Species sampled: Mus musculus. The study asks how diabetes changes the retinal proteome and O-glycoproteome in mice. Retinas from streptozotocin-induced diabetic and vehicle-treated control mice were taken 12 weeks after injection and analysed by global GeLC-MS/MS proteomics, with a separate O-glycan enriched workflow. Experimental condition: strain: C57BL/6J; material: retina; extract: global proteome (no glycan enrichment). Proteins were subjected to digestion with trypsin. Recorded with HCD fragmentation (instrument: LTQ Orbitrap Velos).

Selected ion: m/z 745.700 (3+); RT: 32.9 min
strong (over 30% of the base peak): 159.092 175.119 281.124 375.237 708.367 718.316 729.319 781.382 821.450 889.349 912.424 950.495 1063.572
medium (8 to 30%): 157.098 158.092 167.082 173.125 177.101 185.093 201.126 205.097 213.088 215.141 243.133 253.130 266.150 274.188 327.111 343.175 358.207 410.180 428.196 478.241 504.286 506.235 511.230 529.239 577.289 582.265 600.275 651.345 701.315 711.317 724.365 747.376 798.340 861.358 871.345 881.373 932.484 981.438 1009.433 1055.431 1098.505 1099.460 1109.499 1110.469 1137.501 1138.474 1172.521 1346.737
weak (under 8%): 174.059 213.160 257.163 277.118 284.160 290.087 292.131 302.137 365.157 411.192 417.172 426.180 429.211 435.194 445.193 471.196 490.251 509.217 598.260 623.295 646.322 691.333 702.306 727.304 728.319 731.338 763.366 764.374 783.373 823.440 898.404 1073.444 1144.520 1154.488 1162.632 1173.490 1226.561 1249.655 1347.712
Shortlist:
* HE(me)FTAEC(cam)PSVLELGFETVR (fairly confident, 90%)
Modifications: methylation on E2 and carbamidomethylation on C7; Matched intensity: 59%; Source protein: Beta-crystallin A4 (Cryba4, Q9JJV0); Position in protein: 27-45; Measured neutral mass: 2234.078 Da; Order not fixed by the main ion series: H1-E2
Assigned peaks: internal PS-CO at 157.098 | y1-NH3 at 158.092 | internal PS-H2O at 167.082 | y1 at 175.119 | internal GF-CO at 177.101 | internal PS at 185.093 | internal GF at 205.097 | internal VL at 213.160 | internal LE at 243.133 | a2 at 253.130 | y2-NH3 at 257.163 | internal PSV-H2O at 266.150 | y2 at 274.188 | internal FE at 277.118 | b2 at 281.124 | internal PSV at 284.160 | internal TAE at 302.137 | y3-NH3 at 358.207 | b6++ at 365.157 | y3 at 375.237 | b3-H2O at 410.180 | b3 at 428.196 | y4 at 504.286 | b4-H2O at 511.230 | b4 at 529.239 | b5-H2O at 582.265 | b5 at 600.275 | y5 at 651.345 | y6-NH3 at 691.333 | y6 at 708.367 | b6-H2O at 711.317 | b6 at 729.319 | b13++ at 764.374 | y7 at 821.450 | a7 at 861.358 | b7-H2O at 871.345 | b7 at 889.349 | y8-H2O at 932.484 | y8 at 950.495 | b17++ at 981.438 | b9-H2O at 1055.431 | y9 at 1063.572 | b9 at 1073.444 | b10-H2O at 1154.488 | y10 at 1162.632 | b10 at 1172.521 | y11 at 1249.655 | y12 at 1346.737